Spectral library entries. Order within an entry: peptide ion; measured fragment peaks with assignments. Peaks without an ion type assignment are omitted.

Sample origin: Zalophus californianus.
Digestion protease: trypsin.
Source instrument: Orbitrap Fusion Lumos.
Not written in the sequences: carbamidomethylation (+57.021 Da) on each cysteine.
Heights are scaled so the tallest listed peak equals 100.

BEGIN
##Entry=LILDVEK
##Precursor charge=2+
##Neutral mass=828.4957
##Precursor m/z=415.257
102.0553 3 [imm. E]
129.1027 23 [y1-H2O]
130.0867 10 [y1-NH3]
147.1134 26 [y1]
187.1086 7 [internal DV-CO]
199.1814 100 [a2]
201.1243 13 [internal LD-CO]
215.1037 6 [internal DV]
227.1766 17 [b2]
229.1196 27 [internal LD]
258.1463 32 [y2-H2O]
276.1571 32 [y2]
328.1887 17 [internal LDV]
342.2044 13 [internal ILD]
344.1473 6 [internal DVE]
375.2263 32 [y3]
406.7451 6 [prec-NH3^2+]
441.2740 2 [internal ILDV]
457.2321 8 [internal LDVE]
472.2448 2 [y4-H2O]
490.2534 25 [y4]
585.3289 2 [y5-H2O]
603.3382 67 [y5]
716.4227 17 [y6]
END
Match probability: 90%